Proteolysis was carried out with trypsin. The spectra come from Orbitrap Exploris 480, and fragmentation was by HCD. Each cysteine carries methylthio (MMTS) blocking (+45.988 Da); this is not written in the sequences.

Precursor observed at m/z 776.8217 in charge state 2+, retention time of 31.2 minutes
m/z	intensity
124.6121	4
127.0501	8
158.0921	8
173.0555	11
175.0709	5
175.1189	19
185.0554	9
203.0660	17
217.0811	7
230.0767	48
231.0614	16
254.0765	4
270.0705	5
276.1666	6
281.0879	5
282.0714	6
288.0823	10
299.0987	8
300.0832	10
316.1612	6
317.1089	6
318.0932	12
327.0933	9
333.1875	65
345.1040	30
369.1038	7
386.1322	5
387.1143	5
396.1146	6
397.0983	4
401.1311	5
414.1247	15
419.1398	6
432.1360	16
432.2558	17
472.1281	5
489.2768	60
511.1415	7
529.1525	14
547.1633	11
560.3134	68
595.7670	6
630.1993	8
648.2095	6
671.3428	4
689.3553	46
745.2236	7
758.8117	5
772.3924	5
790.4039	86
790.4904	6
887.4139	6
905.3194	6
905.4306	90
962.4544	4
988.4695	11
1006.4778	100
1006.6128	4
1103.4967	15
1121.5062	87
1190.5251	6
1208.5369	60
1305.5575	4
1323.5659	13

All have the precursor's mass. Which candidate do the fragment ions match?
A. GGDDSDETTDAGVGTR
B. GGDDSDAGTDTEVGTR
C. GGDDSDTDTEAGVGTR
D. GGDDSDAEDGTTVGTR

Which one? C, GGDDSDTDTEAGVGTR.

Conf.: 0.99
Identified fragments:
mz,ion
158.0921,y1-NH3
173.0555,int(GD)
175.0709,int(DS-CO)
175.1189,y1
185.0554,int(DS-H2O)
203.0660,int(DS)
217.0811,int(DT)
230.0767,b3
231.0614,int(DD)
276.1666,y2
288.0823,int(GDD)
300.0832,int(DDS-H2O)
316.1612,y3-NH3
317.1089,a4
318.0932,int(DDS)
327.0933,b4-H2O
333.1875,y3
345.1040,b4
414.1247,b5-H2O
419.1398,int(DSDT)
432.1360,b5
432.2558,y4
489.2768,y5
529.1525,b6-H2O
547.1633,b6
560.3134,y6
595.7670,y12-H2O(2+)
630.1993,b7-H2O
648.2095,b7
671.3428,y7-H2O
689.3553,y7
745.2236,b8-H2O
772.3924,y8-H2O
790.4039,y8
887.4139,y9-H2O
905.4306,y9
988.4695,y10-H2O
1006.4778,y10
1103.4967,y11-H2O
1121.5062,y11
1190.5251,y12-H2O
1208.5369,y12
1305.5575,y13-H2O
1323.5659,y13